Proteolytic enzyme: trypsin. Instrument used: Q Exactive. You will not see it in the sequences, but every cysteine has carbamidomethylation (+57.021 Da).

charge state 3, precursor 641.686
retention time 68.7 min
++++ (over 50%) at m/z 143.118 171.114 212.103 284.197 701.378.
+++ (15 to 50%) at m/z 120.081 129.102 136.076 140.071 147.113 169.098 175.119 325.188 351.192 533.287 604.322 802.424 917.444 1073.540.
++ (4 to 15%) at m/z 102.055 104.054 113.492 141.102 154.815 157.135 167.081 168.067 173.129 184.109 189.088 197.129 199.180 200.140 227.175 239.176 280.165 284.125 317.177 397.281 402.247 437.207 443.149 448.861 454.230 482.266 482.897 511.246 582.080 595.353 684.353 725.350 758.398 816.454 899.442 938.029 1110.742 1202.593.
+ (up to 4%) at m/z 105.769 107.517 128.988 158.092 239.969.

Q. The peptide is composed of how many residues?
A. 18 residues in total.

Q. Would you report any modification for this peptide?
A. Negative.

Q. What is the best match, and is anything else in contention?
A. GLLLPNLEGVDTPAMQVR, 0.99

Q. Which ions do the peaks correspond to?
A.
* 102.06 = imm(E)
* 104.05 = imm(M)
* 141.10 = internal-PA-CO
* 143.12 = a2
* 158.09 = y1-NH3
* 169.10 = internal-PA
* 171.11 = b2
* 175.12 = y1
* 184.11 = internal-PN-CO
* 199.18 = internal-LL-CO
* 212.10 = internal-PN
* 227.18 = internal-LL
* 284.20 = b3
* 325.19 = internal-LPN
* 351.19 = y6^2
* 397.28 = b4
* 402.25 = y3
* 454.23 = internal-PNLE
* 533.29 = y4
* 604.32 = y5
* 684.35 = y6-NH3
* 701.38 = y6
* 802.42 = y7
* 899.44 = y8-H2O
* 917.44 = y8
* 1073.54 = y10
* 1202.59 = y11

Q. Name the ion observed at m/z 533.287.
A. The peak at m/z 533.287 belongs to y4, i.e. the last 4 residues (MQVR), charge 1+.